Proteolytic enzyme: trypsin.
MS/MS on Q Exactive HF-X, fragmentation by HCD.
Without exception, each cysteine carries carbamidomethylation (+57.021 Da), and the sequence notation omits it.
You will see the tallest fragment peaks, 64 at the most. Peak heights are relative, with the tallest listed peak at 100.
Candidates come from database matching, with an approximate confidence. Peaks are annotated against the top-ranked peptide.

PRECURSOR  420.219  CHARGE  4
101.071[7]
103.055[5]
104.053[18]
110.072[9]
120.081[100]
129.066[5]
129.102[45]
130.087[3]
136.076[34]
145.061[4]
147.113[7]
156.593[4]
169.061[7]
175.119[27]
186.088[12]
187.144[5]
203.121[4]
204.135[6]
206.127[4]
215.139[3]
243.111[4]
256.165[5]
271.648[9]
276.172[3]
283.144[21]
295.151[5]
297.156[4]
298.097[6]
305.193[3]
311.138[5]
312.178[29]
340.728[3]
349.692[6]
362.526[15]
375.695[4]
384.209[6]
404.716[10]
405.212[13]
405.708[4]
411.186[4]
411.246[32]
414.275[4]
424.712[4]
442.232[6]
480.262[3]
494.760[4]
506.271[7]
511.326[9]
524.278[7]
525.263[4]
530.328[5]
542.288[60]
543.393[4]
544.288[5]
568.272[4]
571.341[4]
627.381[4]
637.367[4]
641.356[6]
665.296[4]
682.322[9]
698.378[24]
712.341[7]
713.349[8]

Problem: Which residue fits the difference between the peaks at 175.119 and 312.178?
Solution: The residue mass of histidine (H) is 137.059, which matches the gap of 137.059.

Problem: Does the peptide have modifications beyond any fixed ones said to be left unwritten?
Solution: The answer is no.

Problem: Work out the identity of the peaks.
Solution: 175.119: y(1) | 312.178: y(2) | 156.593: y(2)^2 | 411.246: y(3) | 206.127: y(3)^2 | 542.288: y(4) | 271.648: y(4)^2 | 641.356: y(5) | 698.378: y(6) | 349.692: y(6)^2 | 442.232: y(8)^2 | 311.138: b(2) | 568.272: b(4) | 682.322: b(5) | 524.278: y(4)-H2O | 525.263: y(4)-NH3 | 405.212: y(7)-NH3^2 | 665.296: b(5)-NH3 | 283.144: a(2) | 186.088: int. GQ | 243.111: int. GQG | 101.071: Q immonium | 104.053: M immonium | 110.072: H immonium | 120.081: F immonium | 136.076: Y immonium

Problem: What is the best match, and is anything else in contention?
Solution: FYKENLGQGVMVHR (prob. 99%)

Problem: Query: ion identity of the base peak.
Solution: The ion F immonium gives the peak at m/z 120.081; it corresponds to the immonium ion of phenylalanine.

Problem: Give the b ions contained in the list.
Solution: b2, b4 and b5.

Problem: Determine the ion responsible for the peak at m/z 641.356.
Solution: That peak, m/z 641.356, is y(5): the last 5 residues (VMVHR), charge 1+.

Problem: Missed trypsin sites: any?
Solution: Yes: after K3 (1 in all).